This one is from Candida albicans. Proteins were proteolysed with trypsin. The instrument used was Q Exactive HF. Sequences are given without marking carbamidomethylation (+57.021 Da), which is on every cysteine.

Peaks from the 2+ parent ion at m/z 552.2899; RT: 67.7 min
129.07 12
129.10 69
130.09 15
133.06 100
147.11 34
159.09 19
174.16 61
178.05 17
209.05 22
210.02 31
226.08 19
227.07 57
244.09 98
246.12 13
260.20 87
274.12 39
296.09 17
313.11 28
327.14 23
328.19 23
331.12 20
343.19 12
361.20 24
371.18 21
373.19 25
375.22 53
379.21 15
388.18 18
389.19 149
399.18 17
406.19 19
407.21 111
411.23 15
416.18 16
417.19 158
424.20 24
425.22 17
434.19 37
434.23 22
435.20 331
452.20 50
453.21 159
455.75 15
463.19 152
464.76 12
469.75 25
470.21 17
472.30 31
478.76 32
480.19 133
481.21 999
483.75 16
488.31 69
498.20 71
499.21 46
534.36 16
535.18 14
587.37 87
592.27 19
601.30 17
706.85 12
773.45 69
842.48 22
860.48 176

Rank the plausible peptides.
DQSWVLDLK (secure)

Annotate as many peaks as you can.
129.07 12 ?
129.10 69 y1-H2O
130.09 15 y1-NH3
133.06 100 ?
147.11 34 y1
159.09 19 imm W
174.16 61 ?
178.05 17 ?
209.05 22 ?
210.02 31 ?
226.08 19 b2-H2O
227.07 57 b2-NH3
244.09 98 b2
246.12 13 ?
260.20 87 y2
274.12 39 ?
296.09 17 ?
313.11 28 b3-H2O
327.14 23 ?
328.19 23 int(VLD)
331.12 20 b3
343.19 12 ?
361.20 24 ?
371.18 21 ?
373.19 25 int(SWV)
375.22 53 y3
379.21 15 ?
388.18 18 ?
389.19 149 ?
399.18 17 ?
406.19 19 ?
407.21 111 ?
411.23 15 ?
416.18 16 ?
417.19 158 ?
424.20 24 ?
425.22 17 ?
434.19 37 ?
434.23 22 ?
435.20 331 ?
452.20 50 ?
453.21 159 ?
455.75 15 ?
463.19 152 ?
464.76 12 ?
469.75 25 ?
470.21 17 ?
472.30 31 ?
478.76 32 ?
480.19 133 ?
481.21 999 ?
483.75 16 ?
488.31 69 y4
498.20 71 ?
499.21 46 ?
534.36 16 ?
535.18 14 ?
587.37 87 y5
592.27 19 ?
601.30 17 ?
706.85 12 ?
773.45 69 y6
842.48 22 y7-H2O
860.48 176 y7

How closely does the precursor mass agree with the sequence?
Error -0.6 ppm vs. calculated m/z 552.2902.

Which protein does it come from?
Oleate-induced peroxisomal protein POX18 (CAALFM_C301420CA, Q5AJ84), residues 49 to 57.

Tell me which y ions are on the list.
y1, y2, y3, y4, y5, y6 and y7.

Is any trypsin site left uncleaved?
It has none.